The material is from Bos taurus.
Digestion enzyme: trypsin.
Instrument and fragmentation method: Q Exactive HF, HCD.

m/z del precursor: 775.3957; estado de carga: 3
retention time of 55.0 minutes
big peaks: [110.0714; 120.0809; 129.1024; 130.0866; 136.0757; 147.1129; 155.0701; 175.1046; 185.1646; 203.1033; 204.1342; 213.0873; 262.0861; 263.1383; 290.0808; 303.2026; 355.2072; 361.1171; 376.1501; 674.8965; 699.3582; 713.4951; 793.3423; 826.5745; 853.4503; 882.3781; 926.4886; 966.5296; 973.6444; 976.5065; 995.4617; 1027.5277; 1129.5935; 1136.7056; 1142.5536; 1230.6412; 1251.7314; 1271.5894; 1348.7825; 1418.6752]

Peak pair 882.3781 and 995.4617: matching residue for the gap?
Delta = 113.0836; match: leucine or isoleucine (L/I) (residue mass 113.0841).

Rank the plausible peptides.
EC[+57.0215]HGLVDALVTYINHALDVGK (0.99)

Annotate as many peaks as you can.
290.0808 b2; 882.3781 b8; 204.1342 y2; 136.0757 immonium Y; 1230.6412 y11; 110.0714 immonium H; 995.4617 b9; 147.1129 y1; 853.4503 y8; 262.0861 a2; 303.2026 y3; 129.1024 y1-18; 130.0866 y1-17; 966.5296 y9; 1129.5935 y10

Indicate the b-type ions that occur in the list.
b2, b8 and b9.